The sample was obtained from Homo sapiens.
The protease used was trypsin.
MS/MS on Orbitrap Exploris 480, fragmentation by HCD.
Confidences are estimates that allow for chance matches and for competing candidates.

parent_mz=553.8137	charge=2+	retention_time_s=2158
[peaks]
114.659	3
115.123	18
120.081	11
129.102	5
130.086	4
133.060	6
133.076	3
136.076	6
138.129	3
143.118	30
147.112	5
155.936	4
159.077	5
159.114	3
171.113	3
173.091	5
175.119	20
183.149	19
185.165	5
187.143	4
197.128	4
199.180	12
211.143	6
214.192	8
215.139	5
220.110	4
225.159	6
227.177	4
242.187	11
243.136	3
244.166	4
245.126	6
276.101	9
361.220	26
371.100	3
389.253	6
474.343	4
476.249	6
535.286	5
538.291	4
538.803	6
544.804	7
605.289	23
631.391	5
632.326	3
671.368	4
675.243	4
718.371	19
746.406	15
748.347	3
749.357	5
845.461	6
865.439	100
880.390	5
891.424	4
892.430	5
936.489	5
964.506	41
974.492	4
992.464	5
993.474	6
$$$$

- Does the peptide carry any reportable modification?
  Yes, specifically methylation on K1.

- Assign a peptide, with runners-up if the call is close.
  {"K[Methyl]VFIEDVSR": 0.90}

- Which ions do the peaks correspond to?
  175.119 = y1, 361.220 = y3, 476.249 = y4, 605.289 = y5, 718.371 = y6, 865.439 = y7, 964.506 = y8, 242.187 = b2, 389.253 = b3, 631.391 = b5, 746.406 = b6, 845.461 = b7, 245.126 = y2-NH3, 225.159 = b2-NH3, 115.123 = a1, 214.192 = a2, 544.804 = parent-H2O^2, 120.081 = immonium F

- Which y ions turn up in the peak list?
  y1, y3, y4, y5, y6, y7 and y8.